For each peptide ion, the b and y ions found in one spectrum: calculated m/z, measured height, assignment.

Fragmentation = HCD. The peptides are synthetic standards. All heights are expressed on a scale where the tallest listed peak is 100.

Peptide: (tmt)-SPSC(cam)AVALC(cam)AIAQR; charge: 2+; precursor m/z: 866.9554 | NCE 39
* 317.202 -> 100 b1+
* 902.460 -> 75 b7+
* 831.423 -> 56 b6+
* 1416.709 -> 52 y13+
* 175.119 -> 50 y1+
* 732.355 -> 48 b5+
* 1015.544 -> 22 b8+
* 661.318 -> 21 b4+
* 374.215 -> 17 y3+
* 718.366 -> 17 y6+
* 1001.556 -> 16 y9+
* 1072.593 -> 15 y10+
* 501.287 -> 12 b3+
* 558.336 -> 11 y5+
* 1319.656 -> 10 y12+
* 1232.624 -> 9 y11+
* 1175.575 -> 8 b9+
* 303.178 -> 7 y2+
* 1246.612 -> 6 b10+

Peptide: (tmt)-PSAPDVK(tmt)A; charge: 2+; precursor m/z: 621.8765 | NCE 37
* 546.381 -> 100 y3+
* 758.461 -> 96 y5+
* 697.372 -> 87 b5+
* 485.292 -> 74 b3+
* 447.313 -> 49 y2+
* 414.255 -> 44 b2+
* 577.353 -> 35 b7++
* 829.498 -> 24 y6+
* 796.440 -> 15 b6+
* 916.530 -> 15 y7+
* 415.253 -> 6 y6++
* 661.408 -> 6 y4+

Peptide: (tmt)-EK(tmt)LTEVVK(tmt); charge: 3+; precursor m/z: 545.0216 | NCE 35
* 530.326 -> 100 b5++
* 579.860 -> 53 b6++
* 376.276 -> 47 y1+
* 475.344 -> 42 y2+
* 629.395 -> 35 b7++
* 574.413 -> 32 y3+
* 465.805 -> 29 b4++
* 703.455 -> 28 y4+
* 415.281 -> 26 b3++
* 637.926 -> 26 y7++
* 358.739 -> 19 b2++
* 804.503 -> 17 y5+
* 359.213 -> 13 b1+
* 917.587 -> 8 y6+
* 1059.645 -> 8 b5+
* 716.471 -> 7 b2+
* 1158.714 -> 7 b6+

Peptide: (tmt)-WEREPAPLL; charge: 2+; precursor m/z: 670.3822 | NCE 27
* 604.835 -> 100 b8++
* 342.239 -> 63 y3+
* 499.766 -> 38 b6++
* 548.293 -> 31 b7++
* 998.526 -> 24 b6+
* 510.329 -> 17 y5+
* 545.292 -> 13 b2+
* 830.436 -> 13 b4+
* 924.515 -> 12 y8+
* 415.722 -> 11 b4++
* 416.250 -> 11 b1+
* 795.472 -> 7 y7+

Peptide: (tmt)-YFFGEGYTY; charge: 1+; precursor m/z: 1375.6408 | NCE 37
* 393.234 -> 100 b1+
* 540.302 -> 70 b2+
* 687.370 -> 25 b3+
* 873.434 -> 25 b5+
* 744.392 -> 24 b4+
* 930.456 -> 20 b6+
* 1093.519 -> 4 b7+
* 283.129 -> 3 y2+
* 182.081 -> 1 y1+
* 1194.567 -> 1 b8+

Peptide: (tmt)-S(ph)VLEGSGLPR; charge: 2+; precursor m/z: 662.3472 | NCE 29
* 586.331 -> 100 y6+
* 397.169 -> 80 b1+
* 272.172 -> 72 y2+
* 175.119 -> 48 y1+
* 927.526 -> 44 y9+
* 715.373 -> 37 y7+
* 828.457 -> 34 y8+
* 609.321 -> 33 b3+
* 738.364 -> 33 b4+
* 442.277 -> 19 y4+
* 385.256 -> 9 y3+
* 939.439 -> 9 b7+
* 496.237 -> 6 b2+
* 795.385 -> 4 b5+
* 1149.575 -> 4 b9+

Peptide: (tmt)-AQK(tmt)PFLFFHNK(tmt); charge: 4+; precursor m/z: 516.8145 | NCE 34
* 645.902 -> 100 b7++
* 490.319 -> 80 y2+
* 572.368 -> 75 b6++
* 719.437 -> 52 b8++
* 314.192 -> 42 y3++
* 515.826 -> 42 b5++
* 627.378 -> 32 y3+
* 376.276 -> 23 y1+
* 393.766 -> 19 b3++
* 387.727 -> 9 y4++
* 774.446 -> 8 y4+
* 525.646 -> 6 b9+++
* 563.661 -> 5 b10+++
* 461.261 -> 3 y5++
* 921.514 -> 3 y5+
* 301.207 -> 2 b1+
* 639.863 -> 2 y8++
* 787.966 -> 2 b9++
* 429.266 -> 1 b2+
* 442.292 -> 1 b4++

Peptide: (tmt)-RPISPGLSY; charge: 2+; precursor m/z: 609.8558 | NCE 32
* 519.319 -> 100 b8++
* 475.803 -> 78 b7++
* 269.113 -> 63 y2+
* 950.598 -> 42 b7+
* 837.514 -> 41 b6+
* 419.261 -> 40 b6++
* 182.081 -> 39 y1+
* 536.271 -> 32 y5+
* 386.271 -> 21 b1+
* 683.440 -> 21 b4+
* 1037.630 -> 14 b8+
* 342.224 -> 13 b4++
* 596.408 -> 11 b3+
* 623.304 -> 8 y6+
* 833.440 -> 4 y8+
* 382.197 -> 3 y3+
* 390.750 -> 2 b5++

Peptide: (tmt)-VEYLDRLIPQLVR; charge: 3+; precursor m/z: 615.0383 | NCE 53
* 175.119 -> 100 y1+
* 458.281 -> 79 b2+
* 503.282 -> 49 b6++
* 621.345 -> 42 b3+
* 612.383 -> 40 y5+
* 329.239 -> 38 b1+
* 849.456 -> 21 b5+
* 559.824 -> 12 b7++
* 274.187 -> 11 y2+
* 734.429 -> 11 b4+
* 387.271 -> 8 y3+
* 515.330 -> 7 y4+
* 616.366 -> 7 b8++
* 725.467 -> 6 y6+
* 838.551 -> 5 y7+
* 497.830 -> 4 y8++
* 306.695 -> 2 y5++
* 664.892 -> 1 b9++
* 728.922 -> 1 b10++